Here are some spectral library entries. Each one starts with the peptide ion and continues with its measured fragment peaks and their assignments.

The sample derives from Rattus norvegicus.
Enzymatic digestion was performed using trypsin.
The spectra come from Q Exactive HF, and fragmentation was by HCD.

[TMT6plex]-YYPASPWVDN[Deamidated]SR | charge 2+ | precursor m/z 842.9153
101.072 = 3.0; 107.967 = 1.4; 110.072 = 3.6; 112.087 = 2.3 "immonium R-NH3"; 120.081 = 2.9; 136.076 = 3.3 "immonium Y"; 173.150 = 1.8; 175.119 = 10.9 "y1"
175.156 = 1.8; 176.160 = 2.5; 198.088 = 1.6; 216.098 = 1.9; 230.170 = 28.9 "cleaved tag"; 242.149 = 2.7; 245.124 = 1.9 "y2-NH3"; 248.182 = 5.5
262.151 = 100.0 "y2"; 272.171 = 2.2; 301.209 = 1.5; 304.289 = 1.9; 317.197 = 2.4; 331.172 = 2.9; 343.254 = 2.0; 344.212 = 1.6
359.167 = 2.9 "y3-H2O"; 359.213 = 5.3; 365.239 = 5.7 "a1"; 376.277 = 6.2; 377.178 = 18.3 "y3"; 386.742 = 1.9; 393.234 = 19.4 "b1"; 414.291 = 1.9
430.283 = 1.4; 463.306 = 2.0; 473.330 = 20.4; 488.259 = 5.0; 513.791 = 2.0; 528.302 = 7.2 "a2"; 530.356 = 2.9; 545.281 = 4.8
546.310 = 7.7; 556.297 = 21.0 "b2"; 567.334 = 1.5; 630.367 = 4.2; 658.362 = 11.7; 659.393 = 14.1; 673.447 = 1.4; 681.776 = 3.3
688.378 = 1.4; 697.442 = 1.5; 724.388 = 4.7 "b4"; 729.391 = 6.5; 744.407 = 9.8; 754.463 = 2.1; 756.404 = 1.9; 761.443 = 3.4
772.402 = 86.0; 777.475 = 2.0; 783.411 = 2.4; 786.417 = 2.5; 793.400 = 1.4 "b5-H2O"; 799.461 = 4.5; 809.940 = 2.0; 810.427 = 2.0
810.943 = 15.2; 811.428 = 15.1 "b5"; 815.448 = 25.5; 825.415 = 2.3; 833.940 = 3.2; 835.433 = 2.0; 868.382 = 2.0; 874.409 = 2.4 "y7"
900.528 = 1.5; 961.433 = 1.5 "y8"; 963.484 = 1.5; 963.993 = 2.8; 1021.000 = 2.3; 1045.589 = 1.9; 1049.584 = 4.6; 1066.534 = 1.4
1077.540 = 2.2; 1094.543 = 2.0 "b7"; 1100.563 = 2.2; 1115.608 = 2.0; 1129.526 = 8.2 "y10"; 1163.576 = 1.5; 1164.594 = 2.1; 1165.619 = 1.7 "a8"
1193.612 = 1.5 "b8"; 1194.615 = 1.8 "b8 M+1"; 1213.659 = 1.9; 1236.112 = 1.4; 1292.591 = 2.9 "y11"; 1308.642 = 5.6 "b9"; 1327.657 = 1.5; 1423.672 = 13.9 "b10"
1527.726 = 4.8; 1528.749 = 4.7; 1529.715 = 4.1; 1531.728 = 2.4
ID confidence: very strong

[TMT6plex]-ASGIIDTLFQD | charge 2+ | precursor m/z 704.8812
101.071 = 14.0 "immonium Q"; 102.056 = 4.7; 104.053 = 3.1; 110.072 = 10.6; 120.081 = 100.0 "immonium F"; 133.044 = 2.8; 134.045 = 9.8 "y1"; 136.076 = 9.2
159.092 = 4.3; 165.069 = 3.4; 165.102 = 9.4; 169.135 = 3.9; 175.119 = 7.5; 183.149 = 4.4; 189.088 = 2.8; 197.128 = 3.5 "int(TL-H2O)"
199.072 = 7.7; 201.124 = 3.4 "int(ID-CO)"; 211.143 = 2.8; 215.139 = 4.8 "int(TL)"; 227.067 = 5.0; 229.120 = 11.8 "int(ID)"; 230.171 = 28.6 "cleaved tag"; 233.165 = 5.0
244.093 = 34.1 "y2-H2O"; 244.118 = 2.7; 245.076 = 36.2 "y2-NH3"; 247.112 = 3.7; 248.181 = 5.5; 259.180 = 4.4; 262.104 = 23.9 "y2"; 273.212 = 3.2 "a1"
276.102 = 4.6; 276.133 = 24.2 "int(FQ)"; 287.176 = 3.8; 301.208 = 4.4 "b1"; 304.279 = 4.0; 304.319 = 5.2; 312.157 = 10.3 "int(IDT-H2O)"; 330.167 = 3.2 "int(IDT)"
343.255 = 7.8; 376.195 = 2.7; 376.276 = 33.4; 389.232 = 3.1; 392.146 = 8.0 "y3-NH3"; 393.736 = 5.1; 409.172 = 4.7 "y3"; 409.297 = 3.2
409.351 = 3.2; 435.248 = 11.9; 441.251 = 5.3; 442.325 = 6.9; 444.258 = 8.5; 456.338 = 3.2; 473.329 = 11.0; 477.794 = 3.6
489.358 = 15.5; 491.304 = 3.6; 491.796 = 3.0; 500.764 = 4.2; 505.314 = 3.8; 525.813 = 7.4; 530.351 = 8.4 "a4"; 558.346 = 44.4 "b4"
569.418 = 3.2; 573.301 = 5.1; 589.361 = 4.3; 602.445 = 12.9; 616.359 = 2.9; 621.345 = 4.8; 622.359 = 4.8; 653.394 = 2.9
671.434 = 24.3 "b5"; 683.386 = 3.0; 686.396 = 3.0; 696.910 = 3.5; 729.428 = 3.8; 734.431 = 9.3; 742.520 = 4.2; 751.366 = 6.3
753.953 = 5.0; 785.463 = 3.0; 786.457 = 43.3 "b6"; 816.485 = 2.8; 822.404 = 4.8; 843.491 = 11.4; 844.477 = 3.0; 869.498 = 26.5 "b7-H2O"
870.487 = 8.7; 887.506 = 49.5 "b7"; 899.511 = 3.0; 910.498 = 3.0; 956.577 = 4.1; 972.595 = 6.6 "a8"; 982.569 = 10.2 "b8-H2O"; 1000.587 = 31.9 "b8"
1024.464 = 10.5; 1119.667 = 3.6 "a9"; 1123.558 = 6.0; 1147.655 = 9.4 "b9"
ID confidence: very strong

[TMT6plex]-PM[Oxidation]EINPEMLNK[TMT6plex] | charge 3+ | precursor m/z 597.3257
101.072 = 10.3; 102.056 = 12.5 "immonium E"; 104.053 = 14.9 "immonium M"; 110.072 = 46.8; 120.081 = 24.9; 136.076 = 22.6; 159.093 = 5.9; 175.119 = 20.0
176.160 = 4.6; 183.113 = 5.1; 199.108 = 34.5; 212.105 = 6.3; 216.695 = 21.2; 216.732 = 10.0; 216.761 = 16.7; 216.783 = 22.0
216.805 = 9.5; 227.103 = 49.8; 228.134 = 8.0; 230.171 = 64.7 "cleaved tag"; 245.132 = 4.5; 248.181 = 18.1; 292.683 = 7.7; 302.156 = 4.6
304.304 = 8.2; 333.189 = 7.2; 335.695 = 10.4; 341.149 = 4.3 "int(NPE)"; 343.257 = 6.1; 344.703 = 11.2; 358.144 = 10.3 "int(PEM)"; 358.699 = 6.4
367.229 = 18.6; 376.276 = 80.0 "y1"; 376.327 = 5.2; 408.778 = 7.4; 415.719 = 5.9; 425.231 = 9.3; 430.299 = 4.6; 430.793 = 5.3
444.293 = 8.8; 444.796 = 10.9; 445.756 = 6.8; 447.318 = 6.1; 464.246 = 6.8; 473.295 = 9.3 "y2-NH3"; 474.264 = 4.3 "b2"; 475.265 = 5.5
475.349 = 17.6; 480.772 = 4.7 "y6++"; 481.277 = 4.9 "y6++ M+1"; 490.320 = 89.0 "y2"; 490.395 = 5.3; 500.836 = 13.8; 505.330 = 5.5; 520.254 = 8.0
536.327 = 4.5; 536.853 = 13.6; 539.302 = 6.8 "b3-CH4SO"; 575.309 = 6.4 "a3"; 586.359 = 7.7; 588.339 = 4.8; 588.433 = 7.7; 591.060 = 5.1
600.878 = 14.0; 601.374 = 16.3; 603.304 = 29.6 "b3"; 603.408 = 61.5 "y3"; 652.402 = 5.7; 657.421 = 5.4; 657.920 = 12.6; 670.395 = 4.4
687.333 = 11.1; 688.310 = 18.6; 712.399 = 10.0; 716.386 = 27.2 "b4"; 718.474 = 4.7; 734.445 = 48.5 "y4"; 766.429 = 24.3 "b5-CH4SO"; 767.445 = 11.7
780.507 = 5.4; 788.509 = 10.0; 789.522 = 8.0; 792.441 = 5.9; 802.435 = 8.5 "a5"; 813.416 = 4.9 "b5-NH3"; 816.024 = 15.3; 816.536 = 21.6
830.429 = 100.0 "b5"; 845.475 = 7.3 "y5-H2O"; 863.496 = 7.8 "y5"; 864.484 = 4.5; 874.470 = 4.8; 960.545 = 8.6 "y6"; 1002.576 = 4.6; 1003.534 = 4.6
1036.561 = 5.4; 1039.558 = 5.0; 1056.533 = 15.2 "b7"; 1187.560 = 4.7 "b8"
ID confidence: strong
Competing matches: [TMT6plex]-P[Oxidation]MEINPEMLNK[TMT6plex] (very weak)

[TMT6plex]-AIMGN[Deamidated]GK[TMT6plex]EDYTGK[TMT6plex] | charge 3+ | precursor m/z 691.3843
110.072 = 13.4; 120.081 = 3.3; 134.693 = 2.5; 142.991 = 2.5; 155.127 = 3.4; 173.151 = 4.1; 175.119 = 9.5; 175.157 = 4.1
176.160 = 4.5; 186.154 = 2.3; 188.160 = 5.2; 229.528 = 2.7; 230.171 = 57.4 "cleaved tag"; 247.129 = 2.8; 248.182 = 22.1; 273.214 = 9.8 "a1"
274.188 = 18.9; 301.208 = 24.9 "b1"; 304.284 = 5.4; 304.318 = 3.8; 376.276 = 17.2 "y1"; 386.299 = 6.1 "a2"; 410.291 = 3.6; 414.292 = 22.3 "b2"
432.230 = 4.6; 433.300 = 11.6 "y2"; 465.746 = 3.0; 534.345 = 7.0 "y3"; 545.336 = 15.7 "b3"; 566.336 = 6.0 "b7++"; 591.368 = 2.6; 602.354 = 6.9 "b4"
609.981 = 5.6; 620.365 = 9.0; 628.351 = 4.9; 630.858 = 3.3 "b8++"; 639.859 = 2.9; 645.395 = 4.6; 651.369 = 4.0; 659.356 = 12.4 "int(N[Deamidated]GK[TMT6plex]E)"
659.877 = 7.5; 664.385 = 3.3; 675.380 = 3.7; 676.716 = 5.4; 677.374 = 4.5; 677.885 = 10.3; 678.384 = 100.0 "y8++"; 682.879 = 4.7
683.873 = 3.3; 685.375 = 7.1 "prec-H2O+++"; 685.712 = 10.1 "prec-NH3+++"; 687.870 = 4.1; 688.370 = 50.8 "b9++"; 693.040 = 5.9; 697.411 = 42.5 "y4"; 712.896 = 5.7
713.410 = 4.5; 716.385 = 3.8; 717.382 = 63.7 "b5"; 727.379 = 3.6 "y9-NH3++"; 735.898 = 6.4 "y9++"; 764.406 = 15.5 "y10++"; 769.905 = 3.3 "b10++"; 774.425 = 3.9
812.433 = 6.8 "y5"; 813.424 = 4.0; 822.405 = 2.9; 829.928 = 21.6 "y11++"; 866.473 = 3.7; 886.470 = 11.6 "y12++"; 900.444 = 12.5; 921.996 = 13.3
922.987 = 5.6; 941.476 = 4.4 "y6"; 948.996 = 5.7; 949.501 = 8.0; 956.999 = 3.5; 957.509 = 29.7; 958.009 = 59.7; 1048.661 = 3.1
1197.624 = 3.9; 1198.630 = 7.4
ID confidence: very strong

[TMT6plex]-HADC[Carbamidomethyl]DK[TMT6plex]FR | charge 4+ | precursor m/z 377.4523
102.056 = 12.9; 110.072 = 100.0 "immonium H"; 112.087 = 13.8 "immonium R-NH3"; 115.088 = 5.8; 116.071 = 7.2; 120.081 = 28.1 "immonium F"; 133.043 = 6.9 "immonium C(cam)"; 136.076 = 33.2
156.077 = 15.2; 156.592 = 3.9; 158.093 = 22.7 "y1-NH3"; 159.078 = 3.7; 170.121 = 46.8; 172.109 = 3.4; 173.149 = 6.2; 175.119 = 76.1 "y1"
175.156 = 6.1; 178.053 = 3.9; 184.118 = 26.6 "b1++"; 186.153 = 3.5; 188.160 = 4.7; 205.638 = 4.0; 213.098 = 5.9; 217.253 = 15.5
217.278 = 21.6; 217.317 = 3.5; 230.171 = 89.4 "cleaved tag"; 240.661 = 3.8; 240.919 = 4.4; 246.157 = 3.9; 247.197 = 4.1; 248.181 = 51.7
277.151 = 14.1 "b3++"; 280.911 = 3.6; 287.192 = 5.6; 298.922 = 7.7; 301.209 = 13.8; 304.161 = 3.4; 304.300 = 6.2; 312.171 = 27.5
313.247 = 3.5; 315.184 = 4.2; 316.263 = 5.1; 322.189 = 3.8 "y2"; 323.525 = 7.3; 329.188 = 8.0; 329.239 = 7.0; 331.219 = 5.1
332.258 = 3.6; 332.697 = 3.8; 339.235 = 9.0 "a1"; 340.227 = 13.0 "y3++"; 343.255 = 5.1; 345.712 = 4.8; 346.209 = 24.8; 349.244 = 6.3
360.251 = 9.5; 361.205 = 12.0; 362.747 = 5.8; 367.230 = 46.0 "b1"; 368.228 = 8.9; 369.210 = 3.5; 371.539 = 3.3; 371.876 = 3.9
374.228 = 7.7; 379.210 = 9.1; 381.706 = 10.2; 393.233 = 4.4; 395.701 = 3.5; 397.741 = 11.7 "y4++"; 398.297 = 6.8; 399.214 = 4.2
414.294 = 4.3; 416.235 = 4.6; 419.918 = 3.9; 420.250 = 6.6; 426.293 = 36.5; 433.297 = 4.4; 443.283 = 4.5; 450.239 = 4.1
451.251 = 3.4; 469.755 = 10.2; 474.272 = 3.8; 477.756 = 23.8 "y5++"; 483.314 = 10.1; 483.755 = 7.9; 484.781 = 8.9; 514.359 = 5.4
525.314 = 22.1; 535.272 = 23.3 "y6++"; 542.351 = 15.3; 553.297 = 6.6 "b3"; 570.788 = 10.2 "y7++"; 579.314 = 8.3; 580.370 = 15.2; 582.389 = 4.2
595.307 = 3.8; 596.347 = 12.1; 597.357 = 33.2; 632.309 = 5.7
ID confidence: very strong

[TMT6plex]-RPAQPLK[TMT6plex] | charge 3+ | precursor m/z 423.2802
101.072 = 20.1 "immonium Q"; 110.072 = 35.7; 112.088 = 39.1 "immonium R-NH3"; 115.087 = 6.6; 116.071 = 8.0; 120.082 = 4.8; 136.076 = 14.2; 149.044 = 4.2
158.093 = 16.9; 173.150 = 9.4; 175.119 = 43.8; 175.157 = 13.6; 183.150 = 5.6; 188.161 = 11.5; 193.636 = 6.9 "b1++"; 217.458 = 48.6
230.171 = 100.0 "cleaved tag"; 233.653 = 5.5 "b2-NH3++"; 248.181 = 22.2; 250.389 = 4.6; 255.174 = 7.5; 263.688 = 6.7; 264.174 = 6.2; 264.675 = 6.9
266.693 = 15.1; 269.171 = 5.7 "b3-NH3++"; 272.172 = 39.9; 273.170 = 17.1; 276.168 = 15.9; 277.687 = 5.1 "b3++"; 286.198 = 6.2; 293.710 = 16.0 "y3++"
304.299 = 8.3; 317.203 = 18.4; 327.717 = 22.3; 330.191 = 8.3; 333.205 = 5.3 "b4-NH3++"; 338.185 = 10.2; 339.236 = 9.6; 341.715 = 20.3 "b4++"
343.255 = 5.3; 344.186 = 6.0; 344.255 = 7.2; 349.241 = 5.6; 358.739 = 4.8; 367.229 = 44.2; 369.246 = 22.0; 376.277 = 78.3 "y1"
380.259 = 8.9; 386.269 = 8.9 "b1"; 387.906 = 96.2; 390.238 = 6.2 "b5++"; 396.260 = 7.3; 410.261 = 5.7; 410.421 = 5.2; 416.255 = 7.6
417.941 = 7.1; 429.280 = 4.6; 430.289 = 43.9; 437.258 = 5.3; 444.303 = 8.9; 446.784 = 5.0 "b6++"; 455.789 = 16.8; 465.786 = 7.8
475.349 = 7.6; 487.315 = 12.0; 489.365 = 25.4 "y2"; 492.266 = 7.0; 502.290 = 5.0; 502.794 = 9.2; 504.333 = 18.2; 509.341 = 5.0
512.305 = 4.4; 513.329 = 5.3; 519.835 = 5.4; 537.338 = 23.0 "b3-NH3"; 545.353 = 6.8; 546.339 = 4.3; 547.335 = 6.0; 547.844 = 6.5
548.341 = 6.7; 554.360 = 7.3 "b3"; 555.355 = 23.2; 555.859 = 56.1; 569.352 = 17.8; 573.348 = 26.8; 586.415 = 65.3 "y3"; 641.400 = 9.1
642.396 = 6.0; 649.355 = 9.0; 665.399 = 19.5 "b4-NH3"; 670.367 = 5.1; 672.419 = 4.8; 682.423 = 13.0 "b4"; 687.388 = 8.0; 688.374 = 6.7
689.459 = 12.5; 690.444 = 13.2; 691.466 = 11.8; 697.439 = 6.4 "y4-NH3"
ID confidence: strong